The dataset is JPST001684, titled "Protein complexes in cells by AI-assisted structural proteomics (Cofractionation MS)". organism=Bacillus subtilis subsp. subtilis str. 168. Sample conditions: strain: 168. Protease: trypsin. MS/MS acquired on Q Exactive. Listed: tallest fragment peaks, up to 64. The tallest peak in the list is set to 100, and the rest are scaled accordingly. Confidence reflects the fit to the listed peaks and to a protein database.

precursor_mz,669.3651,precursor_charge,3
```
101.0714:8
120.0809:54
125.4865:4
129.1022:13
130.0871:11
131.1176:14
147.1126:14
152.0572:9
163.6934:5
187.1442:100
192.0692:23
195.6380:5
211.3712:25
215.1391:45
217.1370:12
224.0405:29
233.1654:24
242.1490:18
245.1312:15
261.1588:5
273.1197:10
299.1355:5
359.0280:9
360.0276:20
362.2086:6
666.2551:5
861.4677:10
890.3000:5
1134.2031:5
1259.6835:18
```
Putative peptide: TIFIGGGTPTSLSEEQLKK - 0.90
PTMs: none | Formula: C89H148N22O30 | Precursor error: +0.1 ppm | Share of listed intensity explained: 64% | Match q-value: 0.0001 | Protein's organism: Bacillus subtilis | Precursor neutral mass: 2005.073 Da
Ions assigned:
| m/z | ion |
|---|---|
| 101.07 | Q immonium |
| 120.08 | F immonium |
| 129.10 | y1-H2O |
| 130.09 | y1-NH3 |
| 147.11 | y1 |
| 187.14 | a2 |
| 215.14 | b2 |
| 233.17 | int. IF-CO |
| 242.15 | int. QL |
| 261.16 | int. IF |
| 273.12 | int. GGGT |
| 362.21 | b3 |
| 861.47 | y7 |
| 1259.68 | y11 |